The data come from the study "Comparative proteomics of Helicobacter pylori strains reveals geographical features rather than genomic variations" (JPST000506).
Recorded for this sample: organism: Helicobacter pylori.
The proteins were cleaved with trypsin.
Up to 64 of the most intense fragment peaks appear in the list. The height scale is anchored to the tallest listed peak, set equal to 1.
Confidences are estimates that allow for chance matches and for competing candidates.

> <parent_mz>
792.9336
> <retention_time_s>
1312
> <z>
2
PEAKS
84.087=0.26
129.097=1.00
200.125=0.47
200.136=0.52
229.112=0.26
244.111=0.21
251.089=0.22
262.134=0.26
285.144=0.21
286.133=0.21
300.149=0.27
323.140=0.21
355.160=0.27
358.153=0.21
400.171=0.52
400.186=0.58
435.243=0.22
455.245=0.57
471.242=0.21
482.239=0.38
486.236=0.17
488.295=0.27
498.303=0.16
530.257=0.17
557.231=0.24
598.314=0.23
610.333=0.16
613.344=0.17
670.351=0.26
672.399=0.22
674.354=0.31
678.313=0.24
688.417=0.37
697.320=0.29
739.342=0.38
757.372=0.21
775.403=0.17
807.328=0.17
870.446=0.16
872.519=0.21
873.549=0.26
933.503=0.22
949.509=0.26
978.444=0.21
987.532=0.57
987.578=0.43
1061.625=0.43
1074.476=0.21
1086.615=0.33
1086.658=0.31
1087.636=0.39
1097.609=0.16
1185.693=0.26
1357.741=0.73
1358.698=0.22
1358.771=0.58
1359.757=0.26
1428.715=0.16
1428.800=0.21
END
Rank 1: (cam)-VAGDVVDALSIIIDK
Probability: 40%
Precursor neutral mass: 1583.853 Da
Peaks accounted for:
- a2+, 200.136
- b4+, 400.186
- b6+, 598.314
- y6+, 688.417
- y9+, 987.578
- y10+, 1086.658
- y11+, 1185.693
- y13+, 1357.741
- y14+, 1428.800